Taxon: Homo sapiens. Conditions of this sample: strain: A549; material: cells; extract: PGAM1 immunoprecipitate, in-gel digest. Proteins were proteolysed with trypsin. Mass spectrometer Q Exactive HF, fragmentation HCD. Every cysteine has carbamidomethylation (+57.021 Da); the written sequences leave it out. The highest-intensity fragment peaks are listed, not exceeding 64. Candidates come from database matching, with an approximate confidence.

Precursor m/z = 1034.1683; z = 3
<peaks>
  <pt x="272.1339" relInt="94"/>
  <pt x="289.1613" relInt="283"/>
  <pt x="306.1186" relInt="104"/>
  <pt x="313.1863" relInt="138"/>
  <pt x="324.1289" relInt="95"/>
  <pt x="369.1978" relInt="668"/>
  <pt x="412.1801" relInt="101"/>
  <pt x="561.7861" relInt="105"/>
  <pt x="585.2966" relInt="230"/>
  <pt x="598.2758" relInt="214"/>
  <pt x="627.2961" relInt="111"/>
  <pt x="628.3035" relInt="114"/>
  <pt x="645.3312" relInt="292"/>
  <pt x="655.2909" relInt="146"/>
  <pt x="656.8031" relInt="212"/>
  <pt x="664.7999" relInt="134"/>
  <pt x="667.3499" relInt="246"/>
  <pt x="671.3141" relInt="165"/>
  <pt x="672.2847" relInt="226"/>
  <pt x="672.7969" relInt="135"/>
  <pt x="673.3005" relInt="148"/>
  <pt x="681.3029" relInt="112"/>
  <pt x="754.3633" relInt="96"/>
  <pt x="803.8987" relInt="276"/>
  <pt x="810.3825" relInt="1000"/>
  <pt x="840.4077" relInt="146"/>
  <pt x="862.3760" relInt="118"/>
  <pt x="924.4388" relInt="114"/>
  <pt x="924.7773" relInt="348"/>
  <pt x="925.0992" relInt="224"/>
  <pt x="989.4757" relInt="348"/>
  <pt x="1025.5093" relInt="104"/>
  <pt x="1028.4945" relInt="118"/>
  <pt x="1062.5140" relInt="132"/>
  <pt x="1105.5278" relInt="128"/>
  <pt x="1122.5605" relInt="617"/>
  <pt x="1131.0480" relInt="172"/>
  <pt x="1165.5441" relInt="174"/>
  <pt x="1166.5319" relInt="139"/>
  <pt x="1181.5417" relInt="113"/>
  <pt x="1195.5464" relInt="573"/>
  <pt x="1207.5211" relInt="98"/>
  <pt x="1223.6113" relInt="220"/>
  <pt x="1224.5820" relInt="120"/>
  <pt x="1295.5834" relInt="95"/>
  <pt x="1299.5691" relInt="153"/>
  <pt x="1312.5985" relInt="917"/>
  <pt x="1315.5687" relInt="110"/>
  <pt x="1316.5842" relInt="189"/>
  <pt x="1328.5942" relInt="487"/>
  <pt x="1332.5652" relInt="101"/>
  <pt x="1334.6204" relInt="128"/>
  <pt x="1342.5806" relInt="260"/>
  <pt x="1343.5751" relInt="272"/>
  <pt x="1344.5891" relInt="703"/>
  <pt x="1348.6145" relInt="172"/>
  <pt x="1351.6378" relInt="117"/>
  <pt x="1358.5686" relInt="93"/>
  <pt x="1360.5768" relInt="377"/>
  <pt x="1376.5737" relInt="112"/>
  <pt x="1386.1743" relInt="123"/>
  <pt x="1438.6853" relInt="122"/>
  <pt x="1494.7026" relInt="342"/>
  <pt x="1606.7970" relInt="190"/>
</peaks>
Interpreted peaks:
  369.1978 y3
  810.3825 y8
  1025.5093 y10
  1122.5605 y11
  561.7861 y11++
  1223.6113 y12
  1438.6853 y14
  1606.7970 y16
  803.8987 y16++
  1062.5140 y23++
  1131.0480 y24++
  1386.1743 y29++
  924.4388 y29+++
  627.2961 b6
  840.4077 b8
  1105.5278 b11
  1494.7026 b16
  989.4757 y21-H2O++
  1028.4945 p-NH3+++
  313.1863 internal-PSK
  412.1801 internal-PAEN
  924.7773 y29+++ isotope
Peptide call: SLEPAENVHGAGGGAFPASQTPSKPASADGHR (good)
Chemical formula: C131H202N42O46 | Calculated mass: 3099.4758 Da | Mass error: +2.3 ppm | Intensity explained: 39% | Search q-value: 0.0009 | Protein match: Proto-oncogene tyrosine-protein kinase Src (SRC, P12931) | Location: 17-48 | Organism: Homo sapiens